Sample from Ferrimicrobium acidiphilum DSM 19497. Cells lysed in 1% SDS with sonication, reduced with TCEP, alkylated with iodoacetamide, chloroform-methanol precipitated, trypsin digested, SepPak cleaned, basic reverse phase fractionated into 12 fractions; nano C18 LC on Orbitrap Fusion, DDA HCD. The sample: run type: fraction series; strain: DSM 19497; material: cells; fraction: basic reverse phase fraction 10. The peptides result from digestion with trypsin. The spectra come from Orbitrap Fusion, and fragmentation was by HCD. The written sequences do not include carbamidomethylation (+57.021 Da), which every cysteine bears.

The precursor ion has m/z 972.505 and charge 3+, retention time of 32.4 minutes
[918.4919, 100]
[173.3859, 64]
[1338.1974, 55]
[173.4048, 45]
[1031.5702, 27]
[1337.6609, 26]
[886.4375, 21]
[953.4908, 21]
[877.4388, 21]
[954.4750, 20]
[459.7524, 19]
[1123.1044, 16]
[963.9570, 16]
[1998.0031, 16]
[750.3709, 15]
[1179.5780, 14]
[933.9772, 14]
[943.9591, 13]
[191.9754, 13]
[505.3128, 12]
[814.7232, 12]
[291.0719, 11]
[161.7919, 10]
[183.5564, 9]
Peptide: IQESDVIARPDPDSFTILPNQPHVAR
Est. probability: 0.60
Precursor neutral mass: 2914.493 Da
Peaks accounted for:
mz,ion
459.7524,y8^2+
877.4388,b16-H2O^2+
886.4375,b16^2+
918.4919,y8
933.9772,b17-H2O^2+
943.9591,y17-NH3^2+
1031.5702,y9
1337.6609,y24^2+
1998.0031,b18